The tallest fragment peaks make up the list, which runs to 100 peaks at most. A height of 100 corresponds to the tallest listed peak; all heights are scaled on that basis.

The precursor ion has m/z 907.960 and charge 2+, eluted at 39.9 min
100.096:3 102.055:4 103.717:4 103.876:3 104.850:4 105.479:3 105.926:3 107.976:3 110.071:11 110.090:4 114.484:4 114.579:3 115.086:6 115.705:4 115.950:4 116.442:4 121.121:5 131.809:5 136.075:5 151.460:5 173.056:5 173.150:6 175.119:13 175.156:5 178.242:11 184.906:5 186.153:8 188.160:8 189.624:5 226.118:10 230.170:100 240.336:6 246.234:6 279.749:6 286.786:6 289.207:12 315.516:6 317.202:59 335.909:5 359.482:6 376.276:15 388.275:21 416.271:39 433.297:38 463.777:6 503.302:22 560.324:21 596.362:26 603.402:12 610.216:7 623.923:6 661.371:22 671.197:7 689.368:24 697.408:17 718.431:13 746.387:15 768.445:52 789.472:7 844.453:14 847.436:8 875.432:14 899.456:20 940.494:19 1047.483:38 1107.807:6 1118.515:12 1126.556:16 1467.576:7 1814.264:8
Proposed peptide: [+229.1629]-SVSGEGEGDATYGK[+229.1629] (high)
Calculated mass: 1813.9100 Da | Bond coverage: 12 of 13 | Protein: Green fluorescent protein (GFP, P42212) | Species: Aequorea victoria | Peptide ends: one end was not made by the enzyme | Residues the ladder does not order: G8-D9
Peak identities: 376.276 y1 | 433.297 y2 | 596.362 y3 | 697.408 y4 | 768.445 y5 | 940.494 y7 | 1126.556 y9 | 317.202 b1 | 416.271 b2 | 503.302 b3 | 560.324 b4 | 689.368 b5 | 746.387 b6 | 875.432 b7 | 1047.483 b9 | 1118.515 b10 | 289.207 a1 | 388.275 a2 | 661.371 a5 | 847.436 a7 | 899.456 p-NH3++ | 173.056 int GD | 102.055 immonium E | 136.075 immonium Y | 230.170 cleaved tag

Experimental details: The sample derives from Homo sapiens. The study tests whether fusing a nanobody (against GFP or the EPEA tag) to a truncated O-GlcNAc transferase, OGT(4), directs O-GlcNAc onto selected target proteins in human cells without broadly changing global O-GlcNAc levels. Chemical proteomics and glycoproteomics compare nanobody-OGT(4) with global O-GlcNAc elevation. Peptides were generated by digestion with trypsin. Acquired on LTQ Orbitrap with HCD.